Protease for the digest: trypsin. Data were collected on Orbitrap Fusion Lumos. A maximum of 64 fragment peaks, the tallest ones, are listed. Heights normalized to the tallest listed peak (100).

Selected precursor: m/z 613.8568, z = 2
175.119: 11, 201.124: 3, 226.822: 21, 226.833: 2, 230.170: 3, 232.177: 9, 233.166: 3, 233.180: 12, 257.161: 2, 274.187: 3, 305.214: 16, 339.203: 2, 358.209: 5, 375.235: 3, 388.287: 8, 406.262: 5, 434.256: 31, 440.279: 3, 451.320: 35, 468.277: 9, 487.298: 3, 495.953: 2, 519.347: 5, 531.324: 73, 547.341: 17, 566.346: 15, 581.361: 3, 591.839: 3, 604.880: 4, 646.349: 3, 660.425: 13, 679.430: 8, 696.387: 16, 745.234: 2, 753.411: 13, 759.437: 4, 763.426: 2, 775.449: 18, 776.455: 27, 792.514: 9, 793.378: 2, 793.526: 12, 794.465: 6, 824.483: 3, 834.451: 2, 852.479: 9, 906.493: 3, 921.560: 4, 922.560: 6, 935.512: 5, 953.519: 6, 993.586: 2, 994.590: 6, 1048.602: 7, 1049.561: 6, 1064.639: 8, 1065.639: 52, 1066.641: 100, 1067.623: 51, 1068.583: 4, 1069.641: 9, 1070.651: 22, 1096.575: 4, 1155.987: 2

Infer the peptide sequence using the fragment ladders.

The neutral mass of the precursor (m/z 613.8568, 2+) is 1225.699 Da.

y series, read from the C-terminus, starting from water plus a proton (19.018):
y1 175.119: +156.101 = R
y2 274.187: +99.068 = V
y3 375.235: +101.048 = T
y? 531.324: +156.089 = maybe R, or G + V; order not shown
y? 646.349: +115.025 = D
y? 759.437: +113.088 = L/I
Step from the last y ion to MH+: 467.27 = Y with the terminal +304.21

b series, N-terminal end first, starting from the mass of a proton (1.007):
b1 468.277: +467.270 = Y with the terminal +304.21
b2 581.361: +113.084 = L/I
b3 696.387: +115.026 = D
b4 753.411: +57.024 = G
b5 852.479: +99.068 = V
b6 953.519: +101.040 = T
Last b ion to whole peptide (MH+, less water): 255.18 = maybe R + V; order not shown

The peptide that matches is (+304.21)-YLDGVTVR, with a calculated mass of 1225.699 Da. Note that the steps do not separate L from I.

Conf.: 0.99
Peak labels:
y1+ 175.119
y2+ 274.187
y3+ 375.235
y5+ 531.324
y6+ 646.349
y7+ 759.437
b1+ 468.277
b2+ 581.361
b3+ 696.387
b4+ 753.411
b5+ 852.479
b6+ 953.519
y2-NH3+ 257.161
y3-NH3+ 358.209
b6-H2O+ 935.512
a1+ 440.279
a5+ 824.483
intact tag 305.214